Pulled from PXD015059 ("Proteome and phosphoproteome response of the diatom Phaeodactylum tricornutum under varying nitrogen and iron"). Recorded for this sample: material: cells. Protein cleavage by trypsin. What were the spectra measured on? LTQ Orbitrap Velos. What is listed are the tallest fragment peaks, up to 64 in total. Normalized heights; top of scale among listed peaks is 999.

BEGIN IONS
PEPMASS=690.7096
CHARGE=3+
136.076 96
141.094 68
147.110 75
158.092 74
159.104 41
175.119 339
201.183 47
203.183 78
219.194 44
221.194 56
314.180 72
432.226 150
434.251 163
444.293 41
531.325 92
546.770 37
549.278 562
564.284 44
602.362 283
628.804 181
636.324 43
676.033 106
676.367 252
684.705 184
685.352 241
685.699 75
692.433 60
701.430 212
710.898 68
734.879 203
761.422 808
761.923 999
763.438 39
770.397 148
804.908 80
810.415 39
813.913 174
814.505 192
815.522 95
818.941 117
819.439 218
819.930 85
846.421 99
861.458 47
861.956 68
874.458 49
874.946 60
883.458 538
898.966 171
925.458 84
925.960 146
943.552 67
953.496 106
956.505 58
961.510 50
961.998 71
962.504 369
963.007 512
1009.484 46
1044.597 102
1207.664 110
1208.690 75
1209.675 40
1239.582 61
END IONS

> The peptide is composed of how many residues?
The peptide has 16 residues.

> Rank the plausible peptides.
1. [+304.2054]-EDTGRYTELVASLGVR | 99%

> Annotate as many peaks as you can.
761.923 (y(14)(2+)+i); 761.422 (y(14)(2+)); 549.278 (b(2)); 175.119 (y(1)); 602.362 (y(6)); 685.352 (b(9)(2+)); 819.439 (y(15)(2+)+i); 701.430 (y(7)); 734.879 (b(10)(2+)); 814.505 (y(8)); 684.705 (p-H2O(3+)); 628.804 (b(8)(2+)); 813.913 (b(12)(2+)); 898.966 (b(14)(2+)); 434.251 (b(1)); 432.226 (b(5)(2+)); 770.397 (b(11)(2+)); 818.941 (y(15)(2+)); 1207.664 (y(11)); 1044.597 (y(10)); 846.421 (b(5)-NH3); 136.076 (Y immonium); 531.325 (y(5)); 804.908 (b(12)-H2O(2+)); 158.092 (y(1)-NH3); 314.180 (y(3)-NH3); 710.898 (y(13)(2+)); 861.956 (b(13)-NH3(2+)); 943.552 (y(9)); 1239.582 (b(8)-NH3); 861.458 (b(13)-H2O(2+)); 1009.484 (b(6)-NH3); 564.284 (b(7)(2+)); 444.293 (y(4)); 810.415 (y(15)-NH3(2+))

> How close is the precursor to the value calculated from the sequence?
Calculation gives m/z 690.7093, hence an error of +0.5 ppm.

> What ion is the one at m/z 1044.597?
Ion y(10) is the peak at m/z 1044.597: the last 10 residues (TELVASLGVR), charge 1+.

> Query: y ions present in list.
y1, y4, y5, y6, y7, y8, y9, y10, y11, y13, y14 and y15.